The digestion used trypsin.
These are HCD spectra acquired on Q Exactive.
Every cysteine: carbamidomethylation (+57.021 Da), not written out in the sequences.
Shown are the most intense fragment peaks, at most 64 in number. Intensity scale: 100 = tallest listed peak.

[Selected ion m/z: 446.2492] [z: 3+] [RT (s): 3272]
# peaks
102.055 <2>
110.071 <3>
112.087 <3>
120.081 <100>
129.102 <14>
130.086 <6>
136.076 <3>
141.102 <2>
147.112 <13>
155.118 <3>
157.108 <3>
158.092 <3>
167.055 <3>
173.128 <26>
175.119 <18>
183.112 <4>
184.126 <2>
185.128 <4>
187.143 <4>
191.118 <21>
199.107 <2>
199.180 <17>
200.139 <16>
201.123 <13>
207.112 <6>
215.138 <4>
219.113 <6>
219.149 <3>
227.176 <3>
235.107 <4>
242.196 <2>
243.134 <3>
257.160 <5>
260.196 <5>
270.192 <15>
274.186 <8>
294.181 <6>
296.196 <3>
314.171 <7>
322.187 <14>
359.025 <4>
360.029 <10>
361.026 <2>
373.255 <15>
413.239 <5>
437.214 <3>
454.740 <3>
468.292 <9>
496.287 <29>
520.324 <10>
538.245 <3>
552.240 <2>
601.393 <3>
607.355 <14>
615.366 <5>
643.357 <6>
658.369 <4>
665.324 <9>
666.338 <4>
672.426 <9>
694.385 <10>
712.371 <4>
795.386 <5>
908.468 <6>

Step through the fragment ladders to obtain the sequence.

Since the precursor at m/z 446.2492 has charge 3+, its neutral mass is 1335.726 Da.

y ladder (C-terminus first), start = water + proton (19.018):
y1 175.119: +156.101 = R
y2 274.186: +99.067 = V
y3 373.255: +99.069 = V
y4 520.324: +147.069 = F
y5 607.355: +87.031 = S
y6 694.385: +87.030 = S
Spacing between the final y ion and MH+: 642.35 = a gap, not read here

b ladder (N-terminus first), start = proton (1.007):
b2 270.192: +269.185 = tentatively L/I + R, order unknown
b4 496.287: +226.095 = tentatively E + P, order unknown
b5 643.357: +147.070 = F

Sequence with mass gaps: [gap 269.185][gap 226.095]FSSFVVR.

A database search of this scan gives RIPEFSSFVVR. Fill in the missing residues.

269.185 = RI (calculated 269.185)
226.095 = PE (calculated 226.095)
The peptide's calculated mass is 1335.730 Da.

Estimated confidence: 99%
Peak annotations:
* 175.119 = y_1
* 274.186 = y_2
* 373.255 = y_3
* 520.324 = y_4
* 607.355 = y_5
* 694.385 = y_6
* 270.192 = b_2
* 184.126 = b_3++
* 496.287 = b_4
* 643.357 = b_5
* 157.108 = y_1-H2O
* 158.092 = y_1-NH3
* 257.160 = y_2-NH3
* 712.371 = b_6-H2O
* 242.196 = a_2
* 468.292 = a_4
* 207.112 = int FS-CO
* 235.107 = int FS
* 102.055 = E immonium
* 112.087 = R-NH3 immonium
* 120.081 = F immonium